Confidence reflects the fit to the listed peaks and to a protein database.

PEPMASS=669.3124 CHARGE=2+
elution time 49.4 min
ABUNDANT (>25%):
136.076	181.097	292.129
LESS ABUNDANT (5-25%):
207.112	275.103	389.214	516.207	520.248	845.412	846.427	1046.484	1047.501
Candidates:
#1 YQSNPEVMNQK (probable, 90%)
PTMs: none; Elemental formula: C56H88N16O20S; Calculated monoisotopic mass: 1336.6082 Da; Bonds covered: 4 of 10; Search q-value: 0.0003; Order taken from the database: Y1-Q2, S3-N4, P5-V7, N9-K11
Labelled peaks: 389.214 (y3), 520.248 (y4), 845.412 (y7), 1046.484 (y9), 292.129 (b2), 275.103 (b2-NH3), 136.076 (immonium Y)

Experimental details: Conditions of this sample: organism: Thalassiosira pseudonana; strain: CCMP1335; material: whole cells; treatment: zinc added (no cobalt); time: log phase; medium: EDTA-buffered trace metal seawater medium. The digest was prepared with trypsin. The spectra were recorded on Q Exactive.